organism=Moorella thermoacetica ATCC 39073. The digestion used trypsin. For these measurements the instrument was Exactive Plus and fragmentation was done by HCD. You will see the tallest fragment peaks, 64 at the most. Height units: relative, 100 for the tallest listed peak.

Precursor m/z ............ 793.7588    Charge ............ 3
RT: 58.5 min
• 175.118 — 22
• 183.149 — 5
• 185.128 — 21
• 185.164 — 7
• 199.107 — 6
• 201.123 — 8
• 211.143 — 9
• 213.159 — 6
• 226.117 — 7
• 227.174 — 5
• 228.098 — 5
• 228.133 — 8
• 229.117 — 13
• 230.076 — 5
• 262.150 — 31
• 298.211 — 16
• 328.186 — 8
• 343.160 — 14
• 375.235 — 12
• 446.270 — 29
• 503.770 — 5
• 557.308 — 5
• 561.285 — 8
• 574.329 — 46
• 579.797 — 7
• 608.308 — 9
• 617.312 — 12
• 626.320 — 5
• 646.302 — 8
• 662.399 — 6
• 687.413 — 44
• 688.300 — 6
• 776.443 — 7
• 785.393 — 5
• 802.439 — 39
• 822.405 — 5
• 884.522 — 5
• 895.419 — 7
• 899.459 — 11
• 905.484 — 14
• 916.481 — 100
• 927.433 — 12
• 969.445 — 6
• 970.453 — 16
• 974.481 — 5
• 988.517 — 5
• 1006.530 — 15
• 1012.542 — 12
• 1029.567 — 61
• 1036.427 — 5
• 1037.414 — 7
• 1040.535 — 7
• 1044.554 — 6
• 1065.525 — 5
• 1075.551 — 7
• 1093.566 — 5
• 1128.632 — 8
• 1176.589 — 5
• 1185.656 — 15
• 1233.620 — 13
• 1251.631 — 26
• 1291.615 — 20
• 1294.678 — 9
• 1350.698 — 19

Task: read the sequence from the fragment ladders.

Since the precursor at m/z 793.7588 has charge 3+, its neutral mass is 2378.255 Da.

The y series goes from the C-terminus, and its starting value is water plus a proton (19.018):
y1 175.118: +156.100 = R
y2 262.150: +87.032 = S
y3 375.235: +113.085 = L/I
y4 446.270: +71.035 = A
y5 574.329: +128.059 = Q
y6 687.413: +113.084 = L/I
y7 802.439: +115.026 = D
y8 916.481: +114.042 = N
y9 1029.567: +113.086 = L/I
y10 1128.632: +99.065 = V
y11 1185.656: +57.024 = G
From the final y ion to the whole peptide (MH+): 1193.61 = a stretch that the mass alone does not identify

b series, reading in from the N-terminus, initial value a proton (1.007):
b2 185.128: +184.121 = maybe A + L/I; order not shown
b3 298.211: +113.083 = L/I
b? 662.399: +364.188 = a stretch that the mass alone does not identify
b? 776.443: +114.044 = N
b? 905.484: +129.041 = E
b? 1006.530: +101.046 = T
b? 1093.566: +87.036 = S
b? 1251.631: +158.065 = maybe A + S, or G + T; order not shown
b? 1350.698: +99.067 = V

From b 1093.566, y 1185.656 and the neutral mass: 101.05 = T

What the steps support is <184.121>L<364.188>NETSTGVLNDLQALSR; they leave the rest open. L stands for leucine or isoleucine, which have the same mass.

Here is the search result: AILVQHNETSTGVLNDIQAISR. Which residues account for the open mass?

AI weighs 184.121, for the gap of 184.121.
VQH weighs 364.186, for the gap of 364.188.
The whole peptide comes to 2378.255 Da, against 2378.255 measured.

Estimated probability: 0.99
Peaks accounted for: 175.118: y1; 262.150: y2; 375.235: y3; 446.270: y4; 574.329: y5; 687.413: y6; 802.439: y7; 916.481: y8; 1029.567: y9; 1128.632: y10; 1185.656: y11; 185.128: b2; 298.211: b3; 662.399: b6; 776.443: b7; 905.484: b8; 1006.530: b9; 503.770: b9++; 1093.566: b10; 1251.631: b12; 626.320: b12++; 1350.698: b13; 557.308: y5-NH3; 899.459: y8-NH3; 1012.542: y9-NH3; 988.517: b9-H2O; 1075.551: b10-H2O; 1176.589: b11-H2O; 1233.620: b12-H2O; 617.312: b12-H2O++; 185.164: internal-LV-CO; 201.123: internal-IS; 213.159: internal-LV; 227.174: internal-IL; 228.133: internal-VQ; 229.117: internal-DI; 230.076: internal-ND; 343.160: internal-LND